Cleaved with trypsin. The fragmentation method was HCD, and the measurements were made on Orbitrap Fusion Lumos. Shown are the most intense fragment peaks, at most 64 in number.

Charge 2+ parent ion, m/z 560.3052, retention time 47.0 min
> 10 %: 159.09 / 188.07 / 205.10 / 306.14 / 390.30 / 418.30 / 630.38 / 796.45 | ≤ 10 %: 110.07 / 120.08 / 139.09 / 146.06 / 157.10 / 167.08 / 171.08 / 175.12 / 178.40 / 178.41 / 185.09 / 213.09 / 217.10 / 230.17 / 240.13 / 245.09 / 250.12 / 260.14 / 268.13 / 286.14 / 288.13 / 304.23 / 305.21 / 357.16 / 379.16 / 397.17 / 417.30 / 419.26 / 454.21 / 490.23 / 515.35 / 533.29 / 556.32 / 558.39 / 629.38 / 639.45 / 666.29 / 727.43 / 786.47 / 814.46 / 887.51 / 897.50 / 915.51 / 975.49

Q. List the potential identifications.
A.
#1 [TMTpro]-IPDPSTW (confident)

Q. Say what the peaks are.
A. 157.10 -> internal-PS-CO | 159.09 -> Imm-W | 167.08 -> internal-PS-H2O | 185.09 -> internal-PS | 205.10 -> y1 | 213.09 -> internal-PD | 268.13 -> internal-PST-H2O | 286.14 -> internal-PST | 288.13 -> y2-H2O | 305.21 -> tag ion | 306.14 -> y2 | 390.30 -> a1 | 397.17 -> internal-PDPS | 418.30 -> b1 | 490.23 -> y4 | 515.35 -> b2 | 630.38 -> b3 | 727.43 -> b4 | 786.47 -> a5 | 796.45 -> b5-H2O | 814.46 -> b5 | 887.51 -> a6 | 897.50 -> b6-H2O | 915.51 -> b6